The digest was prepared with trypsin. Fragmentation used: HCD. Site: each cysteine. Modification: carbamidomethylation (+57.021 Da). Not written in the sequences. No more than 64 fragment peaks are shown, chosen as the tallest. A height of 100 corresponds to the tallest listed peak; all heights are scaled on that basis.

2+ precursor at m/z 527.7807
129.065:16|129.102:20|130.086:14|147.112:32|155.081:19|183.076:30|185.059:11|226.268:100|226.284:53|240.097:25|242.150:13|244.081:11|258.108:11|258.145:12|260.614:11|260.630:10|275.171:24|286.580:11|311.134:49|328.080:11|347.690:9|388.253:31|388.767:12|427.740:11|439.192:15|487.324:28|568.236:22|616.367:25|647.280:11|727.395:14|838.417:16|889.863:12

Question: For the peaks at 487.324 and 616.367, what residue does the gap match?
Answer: Gap of 129.043 observed, consistent with residue mass 129.043 for glutamate (E).

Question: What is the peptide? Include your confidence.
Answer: (-17.03)-QAQQEVLQK
Confidence: confident

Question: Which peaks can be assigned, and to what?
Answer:
y1-H2O: 129.10
y1-NH3: 130.09
y1: 147.11
a2: 155.08
b2: 183.08
internal-QE-H2O: 240.10
internal-LQ: 242.15
internal-QE: 258.11
y2-NH3: 258.15
y2: 275.17
b3: 311.13
y3: 388.25
y7-H2O++: 427.74
b4: 439.19
y4: 487.32
b5: 568.24
y5: 616.37
y6-NH3: 727.40